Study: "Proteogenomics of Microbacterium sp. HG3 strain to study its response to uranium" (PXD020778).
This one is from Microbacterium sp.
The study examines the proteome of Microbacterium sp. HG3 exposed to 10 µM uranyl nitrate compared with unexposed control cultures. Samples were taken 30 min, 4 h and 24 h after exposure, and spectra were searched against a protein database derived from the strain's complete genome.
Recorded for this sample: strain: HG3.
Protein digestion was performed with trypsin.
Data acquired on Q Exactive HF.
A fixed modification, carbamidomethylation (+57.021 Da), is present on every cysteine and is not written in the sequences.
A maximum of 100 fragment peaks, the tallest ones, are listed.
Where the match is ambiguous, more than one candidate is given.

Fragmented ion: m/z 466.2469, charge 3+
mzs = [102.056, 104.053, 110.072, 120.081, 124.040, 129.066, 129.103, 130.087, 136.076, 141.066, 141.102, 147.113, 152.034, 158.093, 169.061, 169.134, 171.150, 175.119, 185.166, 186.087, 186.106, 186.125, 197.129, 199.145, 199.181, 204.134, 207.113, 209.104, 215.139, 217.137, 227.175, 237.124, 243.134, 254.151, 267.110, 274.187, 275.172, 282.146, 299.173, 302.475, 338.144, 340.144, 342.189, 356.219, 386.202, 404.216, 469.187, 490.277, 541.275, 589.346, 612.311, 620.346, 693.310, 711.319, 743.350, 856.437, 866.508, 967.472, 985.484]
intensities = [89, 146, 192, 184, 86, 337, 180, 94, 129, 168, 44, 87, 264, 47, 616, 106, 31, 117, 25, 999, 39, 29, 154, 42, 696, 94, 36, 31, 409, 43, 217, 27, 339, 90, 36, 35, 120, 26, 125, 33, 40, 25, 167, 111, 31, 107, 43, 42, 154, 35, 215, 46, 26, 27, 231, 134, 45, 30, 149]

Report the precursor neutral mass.
Applying (m/z − 1.00728) × 3 yields 1395.719 Da.

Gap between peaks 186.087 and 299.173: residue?
Gap of 113.086 observed, consistent with residue mass 113.084 for leucine or isoleucine (L/I).

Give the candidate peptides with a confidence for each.
GQLIEIMAHEAGK (99%)

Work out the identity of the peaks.
147.113 is y1, 204.134 is y2, 275.172 is y3, 404.216 is y4, 541.275 is y5, 612.311 is y6, 743.350 is y7, 856.437 is y8, 985.484 is y9, 186.087 is b2, 299.173 is b3, 129.103 is y1-H2O, 130.087 is y1-NH3, 186.125 is y2-H2O, 386.202 is y4-H2O, 967.472 is y9-H2O, 169.061 is b2-NH3, 282.146 is b3-NH3, 158.093 is a2, 129.066 is internal-AG, 199.181 is internal-LI-CO, 209.104 is internal-AH, 215.139 is internal-IE-CO, 227.175 is internal-LI, 243.134 is internal-IE, 267.110 is internal-HE, 338.144 is internal-AHE, 340.144 is internal-MAH, 356.219 is internal-LIE, 469.187 is internal-MAHE, 102.056 is E immonium, 104.053 is M immonium, 110.072 is H immonium